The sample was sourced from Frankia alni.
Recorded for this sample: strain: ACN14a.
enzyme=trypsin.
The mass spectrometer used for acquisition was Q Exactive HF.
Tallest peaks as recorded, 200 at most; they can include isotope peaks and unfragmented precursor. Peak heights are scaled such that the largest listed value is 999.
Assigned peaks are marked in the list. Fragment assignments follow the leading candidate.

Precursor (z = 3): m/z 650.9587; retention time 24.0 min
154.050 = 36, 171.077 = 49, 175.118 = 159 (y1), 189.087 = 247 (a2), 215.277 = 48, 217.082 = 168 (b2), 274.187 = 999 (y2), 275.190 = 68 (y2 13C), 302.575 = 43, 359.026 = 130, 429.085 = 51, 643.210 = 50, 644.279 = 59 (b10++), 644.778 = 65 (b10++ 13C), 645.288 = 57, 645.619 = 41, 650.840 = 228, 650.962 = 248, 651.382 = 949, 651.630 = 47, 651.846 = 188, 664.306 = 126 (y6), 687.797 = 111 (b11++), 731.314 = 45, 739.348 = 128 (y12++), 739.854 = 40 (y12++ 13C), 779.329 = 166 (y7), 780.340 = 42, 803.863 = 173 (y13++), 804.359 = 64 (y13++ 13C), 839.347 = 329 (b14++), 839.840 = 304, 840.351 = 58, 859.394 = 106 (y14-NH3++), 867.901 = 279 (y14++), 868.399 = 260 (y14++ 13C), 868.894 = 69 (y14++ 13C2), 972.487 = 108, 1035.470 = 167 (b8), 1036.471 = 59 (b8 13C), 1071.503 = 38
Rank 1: SEQEYRIEHDSMGDVR
Match probability: 99%
Calculated monoisotopic mass: 1949.8538 Da
Precursor mass error: +0.3 ppm
Cleavages seen: 9 of 15
Source protein: Fumarate hydratase class II (fumC, Q0RCP9)
Location: 19-34
Protein's organism: Frankia alni
Order not shown by the fragments: S1-E2, Y5-E8, M12-D14